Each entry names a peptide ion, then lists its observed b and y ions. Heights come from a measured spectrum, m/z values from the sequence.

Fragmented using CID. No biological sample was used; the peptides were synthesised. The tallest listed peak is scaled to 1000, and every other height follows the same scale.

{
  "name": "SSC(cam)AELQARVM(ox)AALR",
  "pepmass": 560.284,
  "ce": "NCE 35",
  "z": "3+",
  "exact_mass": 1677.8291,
  "x": [175.071, 175.119, 180.124, 288.203, 289.160, 335.102, 338.694, 359.240, 406.139, 416.745, 430.277, 452.263, 502.235, 516.293, 535.182, 551.769, 572.835, 577.313, 625.287, 637.356, 648.266, 660.805, 672.874, 676.381, 696.324, 752.866, 752.890, 776.324, 796.406, 847.361, 903.519, 1003.463, 1031.578, 1102.531],
  "RelativeIntensity": [32, 32, 1, 25, 4, 35, 7, 16, 45, 112, 39, 248, 1000, 328, 87, 175, 325, 51, 38, 449, 31, 77, 697, 68, 20, 591, 591, 55, 14, 33, 1, 7, 1, 3],
  "assignment": ["b2", "y1", "y3²⁺", "y2", "y5²⁺", "b3", "y6²⁺", "y3", "b4", "y7²⁺", "y4", "y8²⁺", "b9²⁺", "y9²⁺", "b5", "b10²⁺", "y10²⁺", "y5", "b11²⁺", "y11²⁺", "b6", "b12²⁺", "y12²⁺", "y6", "b13²⁺", "b14²⁺", "y13²⁺", "b7", "y14²⁺", "b8", "y8", "b9", "y9", "b10"]
}

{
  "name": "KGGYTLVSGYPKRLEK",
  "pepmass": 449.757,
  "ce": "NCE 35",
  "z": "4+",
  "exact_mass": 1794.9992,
  "x": [136.074, 147.113, 186.124, 225.150, 243.145, 254.132, 257.501, 276.155, 310.674, 311.855, 330.863, 337.221, 359.873, 360.208, 385.748, 389.239, 392.896, 403.724, 406.208, 417.896, 430.591, 432.235, 464.273, 467.279, 469.930, 495.790, 507.256, 507.624, 518.628, 537.635, 539.306, 545.341, 550.638, 556.642, 562.293, 588.840, 620.340, 626.340, 645.382, 673.436, 695.906, 704.391, 719.409, 770.488, 777.438, 806.441, 863.462, 933.552, 990.573, 1026.526],
  "RelativeIntensity": [4, 8, 2, 1, 3, 21, 3, 2, 29, 4, 7, 6, 279, 279, 38, 16, 443, 62, 28, 14, 75, 32, 6, 23, 5, 189, 218, 218, 9, 9, 1000, 13, 47, 138, 8, 654, 450, 27, 92, 2, 13, 2, 53, 8, 3, 1, 1, 1, 1, 1],
  "assignment": ["Y immonium", "y1", "b2", "y5³⁺", "b3", "b5²⁺", "y6³⁺", "y2", "b6²⁺", "y7³⁺", "y8³⁺", "y5²⁺", "y9³⁺", "b7²⁺", "y6²⁺", "y3", "y10³⁺", "b8²⁺", "b4", "b12³⁺", "y11³⁺", "b9²⁺", "y12³⁺", "y7²⁺", "b13³⁺", "y8²⁺", "b5", "b14³⁺", "y13³⁺", "y14³⁺", "y9²⁺", "y4", "b15³⁺", "y15³⁺", "b11²⁺", "y10²⁺", "b6", "b12²⁺", "y11²⁺", "y5", "y12²⁺", "b13²⁺", "b7", "y6", "y13²⁺", "b8", "b9", "y7", "y8", "b10"]
}

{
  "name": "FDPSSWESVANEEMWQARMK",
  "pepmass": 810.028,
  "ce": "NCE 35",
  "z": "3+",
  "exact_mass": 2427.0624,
  "x": [253.149, 263.103, 278.153, 317.179, 360.155, 410.218, 434.254, 447.187, 475.739, 505.292, 534.219, 540.260, 604.781, 633.350, 661.803, 697.321, 720.299, 746.855, 790.371, 819.429, 849.341, 854.893, 947.932, 950.470, 991.448, 1034.964, 1035.442, 1075.965, 1079.512, 1083.491, 1106.479, 1141.004, 1141.486, 1208.555, 1220.522, 1322.598, 1349.564, 1478.607, 1492.703, 1708.778],
  "RelativeIntensity": [1, 44, 1, 3, 5, 1, 4, 14, 6, 17, 35, 7, 18, 11, 38, 69, 49, 37, 130, 11, 34, 180, 183, 13, 166, 120, 120, 42, 7, 1000, 30, 26, 52, 4, 3, 2, 4, 1, 3, 1],
  "assignment": ["y4²⁺", "b2", "y2", "y5²⁺", "b3", "y6²⁺", "y3", "b4", "y7²⁺", "y4", "b5", "y8²⁺", "y9²⁺", "y5", "y10²⁺", "y11²⁺", "b6", "y12²⁺", "y13²⁺", "y6", "b7", "y14²⁺", "y15²⁺", "y7", "y16²⁺", "y17²⁺", "b9", "b18²⁺", "y8", "y18²⁺", "b10", "y19²⁺", "b19²⁺", "y9", "b11", "y10", "b12", "b13", "y12", "y14"]
}

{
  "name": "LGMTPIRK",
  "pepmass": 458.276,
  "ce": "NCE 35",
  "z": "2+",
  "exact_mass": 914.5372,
  "x": [147.113, 171.113, 257.179, 302.153, 303.214, 307.703, 373.223, 385.223, 401.734, 403.201, 416.298, 500.254, 513.351, 613.338, 614.398, 745.439, 769.439, 802.460],
  "RelativeIntensity": [21, 42, 126, 76, 44, 64, 356, 245, 559, 177, 29, 6, 1000, 13, 485, 111, 103, 116],
  "assignment": ["y1", "b2", "y4²⁺", "b3", "y2", "y5²⁺", "y6²⁺", "b7²⁺", "y7²⁺", "b4", "y3", "b5", "y4", "b6", "y5", "y6", "b7", "y7"]
}

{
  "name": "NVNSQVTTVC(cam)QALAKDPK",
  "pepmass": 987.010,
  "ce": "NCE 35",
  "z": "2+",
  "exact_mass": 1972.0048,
  "x": [328.162, 359.193, 415.194, 487.287, 543.252, 558.325, 565.305, 642.321, 666.353, 671.409, 742.446, 743.368, 779.917, 823.433, 865.431, 870.504, 880.454, 943.484, 1030.535, 1103.515, 1129.603, 1230.651, 1231.574, 1302.611, 1331.699, 1415.695, 1430.767, 1486.732, 1558.826, 1614.827, 1645.858, 1729.854, 1759.901, 1826.906],
  "RelativeIntensity": [1, 18, 15, 13, 28, 27, 2, 49, 10, 44, 31, 50, 24, 93, 83, 60, 85, 211, 140, 20, 80, 105, 34, 19, 217, 15, 62, 37, 10, 19, 10, 1000, 5, 16],
  "assignment": ["b3", "y3", "b4", "y4", "b5", "y5", "y10²⁺", "b6", "y12²⁺", "y6", "y7", "b7", "y14²⁺", "y15²⁺", "b16²⁺", "y8", "y16²⁺", "b9", "y9", "b10", "y10", "y11", "b11", "b12", "y12", "b13", "y13", "b14", "y14", "b15", "y15", "b16", "y16", "b17"]
}

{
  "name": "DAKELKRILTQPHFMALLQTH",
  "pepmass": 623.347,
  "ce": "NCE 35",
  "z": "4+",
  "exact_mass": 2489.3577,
  "x": [187.071, 193.095, 229.134, 249.637, 257.124, 279.150, 281.168, 306.179, 315.166, 318.863, 343.198, 356.557, 366.524, 385.183, 390.240, 407.218, 421.248, 432.926, 441.561, 444.209, 465.277, 475.243, 477.790, 480.752, 498.267, 510.963, 534.332, 549.282, 550.633, 557.293, 559.986, 584.856, 602.666, 603.666, 611.351, 627.345, 645.365, 648.885, 665.040, 682.388, 683.059, 685.388, 697.412, 702.735, 712.361, 726.073, 745.421, 765.941, 768.772, 779.103, 792.451, 813.429, 825.445, 839.475, 841.489, 903.496, 904.996, 940.514, 954.573, 960.497, 967.543, 997.056, 1053.598, 1067.657, 1088.607, 1097.556, 1117.628, 1152.654, 1168.705, 1194.609, 1296.763, 1322.667, 1393.816],
  "RelativeIntensity": [37, 2, 34, 2, 141, 42, 12, 12, 21, 9, 21, 52, 39, 80, 42, 46, 83, 20, 55, 81, 91, 40, 50, 97, 335, 405, 177, 197, 516, 120, 598, 288, 369, 909, 529, 364, 117, 431, 609, 487, 488, 160, 233, 191, 362, 609, 279, 1000, 279, 729, 136, 625, 163, 219, 90, 42, 73, 258, 20, 340, 26, 345, 377, 14, 15, 20, 91, 9, 3, 12, 9, 4, 7],
  "assignment": ["b2", "y3²⁺", "b6³⁺", "y4²⁺", "y2", "b5²⁺", "b7³⁺", "y5²⁺", "b3", "b8³⁺", "b6²⁺", "b9³⁺", "y9³⁺", "y3", "b10³⁺", "y7²⁺", "b7²⁺", "b11³⁺", "y11³⁺", "b4", "b12³⁺", "y12³⁺", "b8²⁺", "y8²⁺", "y4", "b13³⁺", "b9²⁺", "y9²⁺", "y14³⁺", "b5", "b14³⁺", "b10²⁺", "y15³⁺", "b15³⁺", "y5", "b16³⁺", "y16³⁺", "b11²⁺", "b17³⁺", "y6", "y17³⁺", "b6", "b12²⁺", "b18³⁺", "y12²⁺", "y18³⁺", "b19³⁺", "b13²⁺", "y19³⁺", "b20³⁺", "y20³⁺", "y7", "y14²⁺", "b14²⁺", "b7", "y15²⁺", "b15²⁺", "b16²⁺", "b8", "y8", "y16²⁺", "b17²⁺", "b18²⁺", "b9", "y18²⁺", "y9", "b19²⁺", "y19²⁺", "b10", "y10", "b11", "y11", "b12"]
}

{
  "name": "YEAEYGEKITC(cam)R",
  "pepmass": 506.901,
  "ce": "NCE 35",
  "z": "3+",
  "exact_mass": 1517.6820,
  "x": [175.119, 218.602, 275.144, 293.113, 335.150, 339.192, 364.150, 403.713, 432.224, 436.197, 485.711, 493.193, 513.755, 542.253, 549.281, 578.277, 613.795, 656.256, 672.792, 677.376, 678.317, 713.278, 806.419, 842.320, 863.440, 970.415, 1026.504, 1083.499, 1226.583],
  "RelativeIntensity": [1, 1, 2, 126, 3, 3, 9, 1, 13, 22, 4, 8, 37, 1, 15, 51, 1000, 2, 1, 4, 142, 1, 1, 2, 2, 3, 1, 1, 1],
  "assignment": ["y1", "y3²⁺", "y4²⁺", "b2", "y2", "y5²⁺", "b3", "y6²⁺", "y7²⁺", "y3", "b8²⁺", "b4", "y8²⁺", "b9²⁺", "y4", "y9²⁺", "y10²⁺", "b5", "b11²⁺", "y5", "y11²⁺", "b6", "y6", "b7", "y7", "b8", "y8", "b9", "y10"]
}

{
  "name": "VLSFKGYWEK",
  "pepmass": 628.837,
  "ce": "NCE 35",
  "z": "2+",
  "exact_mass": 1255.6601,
  "x": [213.160, 276.155, 288.181, 300.192, 398.224, 405.711, 447.260, 462.235, 479.245, 491.263, 522.761, 555.785, 575.355, 579.303, 625.298, 632.377, 682.320, 795.440, 810.414, 957.483, 981.519, 1044.515, 1110.562, 1157.599],
  "RelativeIntensity": [72, 57, 4, 55, 3, 46, 14, 68, 35, 11, 1000, 43, 36, 418, 1, 2, 511, 58, 226, 165, 75, 662, 155, 18],
  "assignment": ["b2", "y2", "b5²⁺", "b3", "b7²⁺", "y6²⁺", "b4", "y3", "y7²⁺", "b8²⁺", "y8²⁺", "b9²⁺", "b5", "y9²⁺", "y4", "b6", "y5", "b7", "y6", "y7", "b8", "y8", "b9", "y9"]
}

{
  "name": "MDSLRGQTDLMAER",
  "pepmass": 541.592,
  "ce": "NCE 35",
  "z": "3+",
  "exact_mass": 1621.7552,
  "x": [175.119, 188.103, 247.075, 253.623, 302.150, 304.162, 310.165, 334.107, 375.199, 394.690, 445.213, 447.191, 482.232, 502.727, 506.239, 510.743, 559.269, 588.793, 603.292, 619.323, 624.789, 645.335, 660.308, 660.313, 688.851, 724.829, 734.350, 746.365, 788.372, 835.398, 889.420, 1004.447, 1020.478, 1117.531, 1248.571],
  "RelativeIntensity": [33, 6, 113, 37, 11, 25, 39, 13, 252, 60, 75, 3, 21, 168, 442, 86, 94, 101, 30, 151, 88, 74, 23, 23, 872, 23, 82, 1000, 32, 64, 21, 33, 6, 17, 1],
  "assignment": ["y1", "y3²⁺", "b2", "y4²⁺", "b5²⁺", "y2", "y5²⁺", "b3", "y3", "b7²⁺", "b8²⁺", "b4", "y8²⁺", "b9²⁺", "y4", "y9²⁺", "b10²⁺", "y10²⁺", "b5", "y5", "b11²⁺", "y11²⁺", "b12²⁺", "b6", "y12²⁺", "b13²⁺", "y6", "y13²⁺", "b7", "y7", "b8", "b9", "y9", "b10", "b11"]
}

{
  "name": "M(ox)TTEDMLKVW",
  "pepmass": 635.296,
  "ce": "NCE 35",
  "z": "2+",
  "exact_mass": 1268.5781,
  "x": [205.097, 249.090, 304.166, 350.138, 396.210, 432.261, 479.181, 483.717, 511.255, 533.251, 545.345, 594.208, 676.385, 725.248, 791.412, 838.332, 920.455, 966.427, 1021.502, 1065.495, 1122.550],
  "RelativeIntensity": [289, 119, 361, 23, 3, 345, 58, 127, 49, 335, 162, 169, 119, 62, 171, 334, 124, 445, 191, 1000, 16],
  "assignment": ["y1", "b2", "y2", "b3", "y6²⁺", "y3", "b4", "b8²⁺", "y8²⁺", "b9²⁺", "y4", "b5", "y5", "b6", "y6", "b7", "y7", "b8", "y8", "b9", "y9"]
}

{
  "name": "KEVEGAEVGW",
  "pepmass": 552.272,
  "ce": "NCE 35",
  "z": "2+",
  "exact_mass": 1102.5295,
  "x": [205.097, 258.145, 262.119, 272.142, 307.661, 357.213, 361.187, 372.182, 421.716, 450.227, 486.256, 490.230, 543.277, 561.267, 614.314, 618.288, 743.357, 747.331, 842.425, 846.399, 899.447, 975.442],
  "RelativeIntensity": [315, 30, 658, 1, 1, 208, 254, 6, 18, 58, 261, 277, 164, 20, 396, 201, 449, 227, 1000, 39, 687, 2],
  "assignment": ["y1", "b2", "y2", "b5²⁺", "b6²⁺", "b3", "y3", "b7²⁺", "b8²⁺", "b9²⁺", "b4", "y4", "b5", "y5", "b6", "y6", "b7", "y7", "b8", "y8", "b9", "y9"]
}

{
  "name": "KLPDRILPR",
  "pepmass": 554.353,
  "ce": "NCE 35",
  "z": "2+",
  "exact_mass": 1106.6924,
  "x": [175.119, 242.186, 272.172, 305.687, 327.724, 339.239, 362.229, 385.238, 385.256, 418.771, 433.764, 454.266, 467.298, 490.306, 498.340, 610.367, 654.441, 723.451, 769.468, 836.535, 866.521, 933.588, 979.605],
  "RelativeIntensity": [171, 153, 186, 28, 1000, 26, 39, 146, 146, 754, 955, 416, 184, 471, 405, 156, 729, 136, 45, 291, 409, 185, 111],
  "assignment": ["y1", "b2", "y2", "b5²⁺", "y5²⁺", "b3", "b6²⁺", "y6²⁺", "y3", "b7²⁺", "y7²⁺", "b4", "b8²⁺", "y8²⁺", "y4", "b5", "y5", "b6", "y6", "b7", "y7", "b8", "y8"]
}

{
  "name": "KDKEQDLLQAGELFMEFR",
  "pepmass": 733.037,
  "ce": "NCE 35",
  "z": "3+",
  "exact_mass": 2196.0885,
  "x": [226.119, 244.129, 251.137, 315.166, 322.187, 365.173, 372.224, 429.222, 451.230, 485.764, 486.236, 501.267, 549.793, 582.270, 585.312, 613.822, 614.295, 629.325, 670.837, 678.344, 727.379, 729.339, 744.352, 784.893, 808.420, 842.423, 848.922, 857.436, 873.940, 913.443, 938.461, 970.520, 971.466, 977.491, 1011.996, 1028.487, 1035.004, 1098.579, 1099.524, 1169.616, 1226.638, 1227.583, 1340.667, 1355.680, 1453.751, 1568.778],
  "RelativeIntensity": [28, 66, 14, 31, 543, 32, 56, 49, 316, 183, 131, 125, 307, 805, 512, 290, 382, 256, 383, 919, 45, 67, 214, 79, 600, 715, 168, 337, 221, 120, 696, 458, 598, 255, 163, 1000, 270, 135, 781, 47, 39, 241, 31, 37, 11, 3],
  "assignment": ["y3²⁺", "b2", "b4²⁺", "b5²⁺", "y2", "y5²⁺", "b3", "b7²⁺", "y3", "b8²⁺", "y7²⁺", "b4", "b9²⁺", "y4", "b10²⁺", "b11²⁺", "y10²⁺", "b5", "y11²⁺", "b12²⁺", "y12²⁺", "y5", "b6", "y13²⁺", "b14²⁺", "y6", "y14²⁺", "b7", "b15²⁺", "y15²⁺", "b16²⁺", "b8", "y7", "y16²⁺", "b17²⁺", "y8", "y17²⁺", "b9", "y9", "b10", "b11", "y10", "y11", "b12", "y12", "y13"]
}

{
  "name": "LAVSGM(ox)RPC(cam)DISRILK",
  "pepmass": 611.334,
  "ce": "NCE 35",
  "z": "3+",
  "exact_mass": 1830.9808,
  "x": [185.128, 187.144, 260.197, 265.195, 284.197, 365.253, 366.197, 371.229, 373.281, 414.723, 428.250, 494.739, 502.781, 529.382, 551.308, 552.252, 575.286, 616.414, 629.358, 652.310, 702.876, 729.498, 730.361, 731.387, 774.903, 786.903, 824.437, 828.440, 843.445, 844.525, 859.956, 988.470, 1004.556, 1101.609, 1103.497, 1216.581, 1303.613],
  "RelativeIntensity": [33, 6, 7, 1, 23, 39, 7, 22, 9, 6, 8, 6, 14, 21, 33, 37, 44, 6, 22, 10, 56, 26, 29, 302, 1000, 43, 930, 16, 113, 18, 206, 2, 1, 4, 9, 1, 1],
  "assignment": ["b2", "y3²⁺", "y2", "y4²⁺", "b3", "y6²⁺", "b7²⁺", "b4", "y3", "b8²⁺", "b5", "b9²⁺", "y8²⁺", "y4", "y9²⁺", "b10²⁺", "b6", "y5", "y10²⁺", "b12²⁺", "y11²⁺", "y6", "b13²⁺", "b7", "y13²⁺", "b14²⁺", "y14²⁺", "b8", "b15²⁺", "y7", "y15²⁺", "b9", "y8", "y9", "b10", "b11", "b12"]
}